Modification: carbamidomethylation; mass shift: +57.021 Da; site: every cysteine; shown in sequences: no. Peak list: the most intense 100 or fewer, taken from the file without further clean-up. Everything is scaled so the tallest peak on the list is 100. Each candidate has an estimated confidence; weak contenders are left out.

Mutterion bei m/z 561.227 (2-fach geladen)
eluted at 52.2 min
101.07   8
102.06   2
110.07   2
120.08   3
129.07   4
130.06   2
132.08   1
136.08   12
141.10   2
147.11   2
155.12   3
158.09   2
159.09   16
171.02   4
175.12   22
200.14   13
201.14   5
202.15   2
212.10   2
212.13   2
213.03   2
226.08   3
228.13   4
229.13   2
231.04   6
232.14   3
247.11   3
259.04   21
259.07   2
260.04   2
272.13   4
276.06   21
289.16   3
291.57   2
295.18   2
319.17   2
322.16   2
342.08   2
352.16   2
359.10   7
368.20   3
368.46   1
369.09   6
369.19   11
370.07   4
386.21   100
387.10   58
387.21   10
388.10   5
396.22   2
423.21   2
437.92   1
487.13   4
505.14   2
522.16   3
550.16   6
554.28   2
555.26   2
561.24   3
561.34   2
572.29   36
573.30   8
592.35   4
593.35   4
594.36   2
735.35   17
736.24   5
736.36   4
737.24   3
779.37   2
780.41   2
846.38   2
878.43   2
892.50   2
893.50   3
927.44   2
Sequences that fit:
1. CDQ(-nh3)YWPNR	0.75
Precursor neutral mass: 1120.439 Da
Identified fragments:
m/z 175.12: y1
m/z 289.16: y2
m/z 386.21: y3
m/z 572.29: y4
m/z 735.35: y5
m/z 846.38: y6
m/z 276.06: b2
m/z 387.10: b3
m/z 550.16: b4
m/z 736.24: b5
m/z 158.09: y1-NH3
m/z 272.13: y2-NH3
m/z 368.20: y3-H2O
m/z 369.19: y3-NH3
m/z 554.28: y4-H2O
m/z 555.26: y4-NH3
m/z 369.09: b3-H2O
m/z 370.07: b3-NH3
m/z 359.10: a3
m/z 522.16: a4
m/z 212.10: internal PN
m/z 561.24: internal YWPN
m/z 136.08: immonium Y
m/z 159.09: immonium W
m/z 387.21: y3 M+1
m/z 388.10: b3 M+1
m/z 573.30: y4 M+1
m/z 736.36: y5 M+1
m/z 737.24: b5 M+1

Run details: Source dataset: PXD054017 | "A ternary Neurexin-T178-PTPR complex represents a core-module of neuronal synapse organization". Organisms in this study: Mus musculus and Rattus norvegicus. Digestion enzyme: trypsin.